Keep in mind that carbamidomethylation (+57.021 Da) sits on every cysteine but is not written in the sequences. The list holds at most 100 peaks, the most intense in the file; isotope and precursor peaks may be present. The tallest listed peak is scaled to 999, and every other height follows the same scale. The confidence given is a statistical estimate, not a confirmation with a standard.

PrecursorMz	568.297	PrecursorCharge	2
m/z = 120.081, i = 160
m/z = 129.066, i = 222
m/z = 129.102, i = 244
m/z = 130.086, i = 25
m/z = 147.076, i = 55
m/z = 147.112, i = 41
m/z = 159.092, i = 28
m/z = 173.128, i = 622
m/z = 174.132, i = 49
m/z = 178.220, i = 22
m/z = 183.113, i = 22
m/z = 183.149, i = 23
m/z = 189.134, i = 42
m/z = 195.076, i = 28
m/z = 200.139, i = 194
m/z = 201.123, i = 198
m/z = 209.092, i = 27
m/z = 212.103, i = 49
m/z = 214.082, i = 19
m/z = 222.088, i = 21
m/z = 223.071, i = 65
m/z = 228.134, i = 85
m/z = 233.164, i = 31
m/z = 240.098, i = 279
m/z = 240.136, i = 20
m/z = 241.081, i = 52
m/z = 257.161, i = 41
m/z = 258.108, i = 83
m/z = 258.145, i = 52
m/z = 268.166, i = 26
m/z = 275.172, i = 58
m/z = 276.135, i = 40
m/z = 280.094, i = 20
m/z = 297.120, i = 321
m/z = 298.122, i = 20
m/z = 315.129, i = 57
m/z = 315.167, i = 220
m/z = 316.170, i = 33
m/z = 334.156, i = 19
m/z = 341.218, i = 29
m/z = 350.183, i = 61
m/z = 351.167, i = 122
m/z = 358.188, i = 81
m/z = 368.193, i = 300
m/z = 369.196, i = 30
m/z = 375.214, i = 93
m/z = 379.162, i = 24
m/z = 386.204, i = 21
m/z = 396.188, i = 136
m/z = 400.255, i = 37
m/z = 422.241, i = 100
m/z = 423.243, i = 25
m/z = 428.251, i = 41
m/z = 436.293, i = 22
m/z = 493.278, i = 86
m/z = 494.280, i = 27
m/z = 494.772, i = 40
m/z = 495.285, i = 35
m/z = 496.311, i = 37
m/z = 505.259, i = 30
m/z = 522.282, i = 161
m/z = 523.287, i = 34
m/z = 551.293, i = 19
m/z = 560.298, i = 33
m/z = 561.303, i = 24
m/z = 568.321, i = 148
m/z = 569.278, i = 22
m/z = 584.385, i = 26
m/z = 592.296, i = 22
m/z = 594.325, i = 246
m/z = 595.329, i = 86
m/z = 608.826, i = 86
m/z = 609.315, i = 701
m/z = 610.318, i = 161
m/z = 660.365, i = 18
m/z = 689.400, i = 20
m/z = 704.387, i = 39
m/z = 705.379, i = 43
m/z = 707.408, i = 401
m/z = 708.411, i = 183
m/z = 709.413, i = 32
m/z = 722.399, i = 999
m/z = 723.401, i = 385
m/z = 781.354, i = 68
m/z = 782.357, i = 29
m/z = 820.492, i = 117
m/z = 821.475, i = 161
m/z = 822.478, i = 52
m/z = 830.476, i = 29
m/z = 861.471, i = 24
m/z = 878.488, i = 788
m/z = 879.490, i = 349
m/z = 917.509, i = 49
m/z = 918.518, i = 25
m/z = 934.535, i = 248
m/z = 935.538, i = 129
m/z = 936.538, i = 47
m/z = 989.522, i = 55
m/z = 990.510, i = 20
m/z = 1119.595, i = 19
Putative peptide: EQGVLSFWR(me) (confidence 90%)
Elemental formula: C53H78N14O14 | Calculated monoisotopic mass: 1134.5822 Da | Intensity explained: 55% | Cleavages seen: 7 of 8 | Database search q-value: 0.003
Marked peaks:
120.08: Imm-F
159.09: Imm-W
173.13: internal-LS-CO
174.13: internal-LS-CO iso1
183.11: internal-LS-H2O
189.13: y1
201.12: internal-LS
240.10: b2-H2O
241.08: b2-NH3
258.11: b2
297.12: b3-H2O
298.12: b3-H2O iso1
315.13: b3
334.16: internal-FW
358.19: y2-NH3
375.21: y2
396.19: b4-H2O
494.77: y8-H2O 2+
505.26: y3-NH3
522.28: y3
523.29: y3 iso1
609.32: y4
610.32: y4 iso1
704.39: y5-H2O
705.38: y5-NH3
722.40: y5
723.40: y5 iso1
878.49: y7
879.49: y7 iso1
989.52: y8-NH3

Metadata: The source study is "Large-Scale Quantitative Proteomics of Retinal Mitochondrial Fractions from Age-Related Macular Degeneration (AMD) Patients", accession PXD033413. The specimen is from Homo sapiens. Experimental condition: material: retinal pigment epithelium, organelle-enriched fraction; clinical group: early AMD (Minnesota Grading System stage 2). Protease for the digest: trypsin. Acquisition instrument: Orbitrap Fusion Lumos.